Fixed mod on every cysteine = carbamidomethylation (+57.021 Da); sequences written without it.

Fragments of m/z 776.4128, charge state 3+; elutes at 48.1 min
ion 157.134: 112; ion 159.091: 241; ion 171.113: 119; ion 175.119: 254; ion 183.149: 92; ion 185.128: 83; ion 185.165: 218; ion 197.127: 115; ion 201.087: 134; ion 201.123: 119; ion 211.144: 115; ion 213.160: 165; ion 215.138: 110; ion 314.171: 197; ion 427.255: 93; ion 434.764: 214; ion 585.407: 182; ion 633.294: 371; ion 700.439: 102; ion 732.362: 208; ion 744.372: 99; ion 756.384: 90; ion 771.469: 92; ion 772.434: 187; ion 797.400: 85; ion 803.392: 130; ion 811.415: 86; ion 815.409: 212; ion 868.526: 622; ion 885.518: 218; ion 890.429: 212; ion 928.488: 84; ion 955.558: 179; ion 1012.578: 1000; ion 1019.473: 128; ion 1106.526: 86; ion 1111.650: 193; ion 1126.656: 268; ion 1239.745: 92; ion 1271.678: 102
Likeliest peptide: ALCGLTAGAIGACVGSPADLALIR
Posterior probability: 99%
Modifications: only the fixed ones
Theoretical neutral mass: 2326.2137 Da
Precursor mass error: +1.2 ppm
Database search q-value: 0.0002
Stretches of unproven order: A1-L2, C3-G8, G11-A12, L20-I23
Ions assigned: 1012.58 y(10), 868.53 y(8), 175.12 y(1), 434.76 y(8)++, 815.41 b(9), 1111.65 y(11), 585.41 y(5), 955.56 y(9), 171.11 int GL, 197.13 int LT-H2O, 157.13 a(2), 215.14 int LT, 700.44 y(6), 1271.68 y(12), 744.37 b(8), 771.47 y(7), 797.40 b(9)-H2O, 928.49 b(10), 185.13 b(2)

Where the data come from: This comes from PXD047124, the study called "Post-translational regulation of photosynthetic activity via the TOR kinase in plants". Sample species: Nicotiana benthamiana. Sample conditions: material: leaf; treatment: biotin labelling; time: 30 min; extract: streptavidin enrichment of biotinylated proteins. Proteolysis: trypsin. Acquired on Q Exactive with HCD.